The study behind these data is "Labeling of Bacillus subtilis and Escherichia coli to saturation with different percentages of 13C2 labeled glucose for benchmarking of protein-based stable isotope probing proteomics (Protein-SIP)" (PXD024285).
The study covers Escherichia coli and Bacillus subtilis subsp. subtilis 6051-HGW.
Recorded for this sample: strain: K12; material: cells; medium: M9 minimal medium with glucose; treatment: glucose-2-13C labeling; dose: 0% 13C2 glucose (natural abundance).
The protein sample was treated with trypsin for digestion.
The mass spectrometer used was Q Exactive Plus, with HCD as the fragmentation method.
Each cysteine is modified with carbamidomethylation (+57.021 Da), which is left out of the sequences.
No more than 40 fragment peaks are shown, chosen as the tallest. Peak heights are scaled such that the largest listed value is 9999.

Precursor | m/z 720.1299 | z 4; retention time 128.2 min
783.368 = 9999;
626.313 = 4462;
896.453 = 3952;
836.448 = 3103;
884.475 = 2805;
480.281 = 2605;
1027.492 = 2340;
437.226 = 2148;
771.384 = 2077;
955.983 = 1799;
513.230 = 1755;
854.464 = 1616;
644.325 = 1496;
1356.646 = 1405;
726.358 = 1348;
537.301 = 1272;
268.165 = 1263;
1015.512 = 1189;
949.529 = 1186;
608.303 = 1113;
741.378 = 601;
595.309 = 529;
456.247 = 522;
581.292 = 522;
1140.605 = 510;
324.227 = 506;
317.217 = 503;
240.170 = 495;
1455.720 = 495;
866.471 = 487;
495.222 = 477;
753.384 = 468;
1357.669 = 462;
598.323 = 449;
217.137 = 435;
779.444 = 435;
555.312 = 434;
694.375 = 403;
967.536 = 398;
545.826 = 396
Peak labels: {"317.217": "y3 +GLK", "480.281": "y4 +Y", "595.309": "y5 +D", "783.368": "y7 +GM", "896.453": "y8 +L", "1027.492": "y9 +M", "1356.646": "y12 +SEL", "1455.720": "y13 +V", "955.983": "y18^2+", "644.325": "b7", "741.378": "b8 +P", "854.464": "b9 +L", "967.536": "b10 +I", "513.230": "b6-H2O", "626.313": "b7-H2O", "836.448": "b9-H2O", "949.529": "b10-H2O", "268.165": "internal IPG", "324.227": "internal IPL", "456.247": "internal PGIST", "555.312": "internal PGISTV"}
Proposed peptide: AATEGTIPLIPGISTVSELMLGMDYGLK
Confidence: good
Calculated monoisotopic mass: 2876.4915 Da | Precursor error: -0.4 ppm | Bonds covered: 12 of 27 | Source protein: KHG/KDPG aldolase (eda, P0A957) | Taxon: Escherichia coli | Measured neutral mass: 2876.490 Da | Order not fixed by the main ion series: A1-I7, P11-T15, S17-L19, G22-M23, G26-K28